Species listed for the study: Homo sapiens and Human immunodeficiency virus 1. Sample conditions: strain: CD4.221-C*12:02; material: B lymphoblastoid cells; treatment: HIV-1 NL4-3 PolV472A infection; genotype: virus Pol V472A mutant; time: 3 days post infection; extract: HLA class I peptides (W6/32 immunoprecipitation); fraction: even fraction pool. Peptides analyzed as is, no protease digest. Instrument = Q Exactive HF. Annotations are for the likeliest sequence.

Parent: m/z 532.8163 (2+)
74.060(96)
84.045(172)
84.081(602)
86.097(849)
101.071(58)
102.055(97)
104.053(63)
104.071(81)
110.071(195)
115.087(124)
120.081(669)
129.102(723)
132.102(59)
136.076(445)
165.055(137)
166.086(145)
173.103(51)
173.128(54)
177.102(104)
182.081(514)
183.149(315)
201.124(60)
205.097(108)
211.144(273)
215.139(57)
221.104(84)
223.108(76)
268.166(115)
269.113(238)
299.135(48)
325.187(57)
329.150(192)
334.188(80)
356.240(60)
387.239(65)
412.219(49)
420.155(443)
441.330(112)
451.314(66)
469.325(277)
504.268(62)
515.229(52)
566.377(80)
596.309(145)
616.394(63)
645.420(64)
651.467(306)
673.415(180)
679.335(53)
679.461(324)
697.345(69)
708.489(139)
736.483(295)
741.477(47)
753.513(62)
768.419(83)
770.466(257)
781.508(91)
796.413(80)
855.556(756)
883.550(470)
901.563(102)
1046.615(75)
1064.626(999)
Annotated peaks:
84.08,imm(K-NH3)
86.10,imm(L/I)
120.08,imm(F)
136.08,imm(Y)
182.08,y(1)
268.17,int. PLG
329.15,y(2)
356.24,b(3)
441.33,a(4)
451.31,b(4)-H2O
469.33,b(4)
566.38,b(5)
596.31,y(5)
651.47,a(6)
679.46,b(6)
708.49,a(7)
736.48,b(7)
855.56,a(8)
883.55,b(8)
1064.63,p
Best candidate: RAKIPLGFY
Certainty: 99%
Other possibilities: nothing close
Chemical formula: C52H81N13O11; Theoretical neutral mass: 1063.6179 Da; Precursor error: +0.2 ppm; Intensity explained: 58%; Cleavages seen: 6 of 8; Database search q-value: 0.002; Measured neutral mass: 1063.618 Da; Order not shown by the fragments: R1-K3